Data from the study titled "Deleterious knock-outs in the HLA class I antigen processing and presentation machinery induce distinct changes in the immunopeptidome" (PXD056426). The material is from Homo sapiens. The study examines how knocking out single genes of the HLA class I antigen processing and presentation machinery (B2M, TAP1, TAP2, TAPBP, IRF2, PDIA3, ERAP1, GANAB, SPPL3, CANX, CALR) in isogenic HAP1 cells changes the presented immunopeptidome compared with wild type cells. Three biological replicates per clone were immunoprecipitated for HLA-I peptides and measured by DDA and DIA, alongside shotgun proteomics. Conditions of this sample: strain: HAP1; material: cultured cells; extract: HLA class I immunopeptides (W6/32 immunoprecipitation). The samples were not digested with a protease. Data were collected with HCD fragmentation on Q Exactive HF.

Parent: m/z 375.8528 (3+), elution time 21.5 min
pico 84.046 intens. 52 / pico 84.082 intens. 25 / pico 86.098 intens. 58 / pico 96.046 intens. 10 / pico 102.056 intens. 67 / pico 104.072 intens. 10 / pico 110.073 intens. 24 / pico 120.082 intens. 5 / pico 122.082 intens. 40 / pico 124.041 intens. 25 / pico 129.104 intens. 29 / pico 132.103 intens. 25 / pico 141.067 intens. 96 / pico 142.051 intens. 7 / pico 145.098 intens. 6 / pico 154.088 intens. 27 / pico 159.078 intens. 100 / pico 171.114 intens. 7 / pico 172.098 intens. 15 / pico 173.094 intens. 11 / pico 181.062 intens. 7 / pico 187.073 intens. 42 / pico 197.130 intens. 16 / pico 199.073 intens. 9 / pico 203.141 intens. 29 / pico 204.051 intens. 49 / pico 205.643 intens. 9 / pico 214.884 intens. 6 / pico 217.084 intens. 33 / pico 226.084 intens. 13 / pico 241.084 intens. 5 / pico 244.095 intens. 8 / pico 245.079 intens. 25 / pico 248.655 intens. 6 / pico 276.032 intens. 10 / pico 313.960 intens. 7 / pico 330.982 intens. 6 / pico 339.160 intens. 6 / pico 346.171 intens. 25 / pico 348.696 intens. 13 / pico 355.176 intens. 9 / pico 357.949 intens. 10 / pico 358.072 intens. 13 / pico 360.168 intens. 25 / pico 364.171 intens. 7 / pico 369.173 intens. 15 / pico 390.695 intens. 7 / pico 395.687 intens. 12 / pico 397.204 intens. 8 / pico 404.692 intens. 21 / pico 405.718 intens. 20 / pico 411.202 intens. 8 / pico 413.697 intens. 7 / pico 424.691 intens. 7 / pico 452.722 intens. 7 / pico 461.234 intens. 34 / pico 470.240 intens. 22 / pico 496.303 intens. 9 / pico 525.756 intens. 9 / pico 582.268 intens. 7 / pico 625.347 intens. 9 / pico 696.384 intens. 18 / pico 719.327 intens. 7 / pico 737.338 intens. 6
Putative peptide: GEENAERHAL (99%)
Modified residues: none; Chemical formula: C45H72N16O18; Calculated mass: 1124.5210 Da; Precursor mass error: +13.8 ppm; Explained intensity: 43%; Bond coverage: 7 of 9; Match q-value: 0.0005; Taxon: Homo sapiens; Observed mass: 1124.537 Da
Identified fragments: y1 = 132.103; y2 = 203.141; y4 = 496.303; y4^2 = 248.655; y5 = 625.347; y6 = 696.384; y6^2 = 348.696; y7^2 = 405.718; y8^2 = 470.240; b2 = 187.073; y7-NH3^2 = 397.204; y8-H2O^2 = 461.234; y9-H2O^2 = 525.756; a2 = 159.078; immonium E-H2O = 84.046; immonium L/I = 86.098; immonium E = 102.056; immonium H = 110.073